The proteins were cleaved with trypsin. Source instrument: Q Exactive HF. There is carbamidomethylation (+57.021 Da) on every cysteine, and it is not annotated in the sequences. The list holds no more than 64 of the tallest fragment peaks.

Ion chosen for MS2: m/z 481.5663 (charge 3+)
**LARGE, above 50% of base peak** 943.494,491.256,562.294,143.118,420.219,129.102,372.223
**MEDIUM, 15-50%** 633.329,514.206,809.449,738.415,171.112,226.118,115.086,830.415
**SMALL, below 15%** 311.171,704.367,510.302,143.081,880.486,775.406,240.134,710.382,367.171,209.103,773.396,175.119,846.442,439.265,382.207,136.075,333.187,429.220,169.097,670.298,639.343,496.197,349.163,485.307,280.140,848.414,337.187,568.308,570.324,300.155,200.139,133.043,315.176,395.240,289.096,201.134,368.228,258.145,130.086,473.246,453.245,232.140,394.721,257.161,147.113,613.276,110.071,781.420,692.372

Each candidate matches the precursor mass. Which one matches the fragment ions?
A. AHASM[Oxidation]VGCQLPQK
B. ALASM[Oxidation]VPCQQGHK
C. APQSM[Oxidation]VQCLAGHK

A; AHASM[Oxidation]VGCQLPQK. Matched b and y ions by option: 11 for A, 1 for B and 2 for C.

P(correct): 0.99
Identified fragments:
immonium H: 110.071
y1-H2O: 129.102
y1-NH3: 130.086
immonium C(cam): 133.043
y1: 147.113
b2: 209.103
y2-H2O: 257.161
y2-NH3: 258.145
b3: 280.140
b4-H2O: 349.163
b4: 367.171
y3: 372.223
y4: 485.307
b5-H2O: 496.197
b5: 514.206
b6: 613.276
b7: 670.298
y6: 773.396
y7: 830.415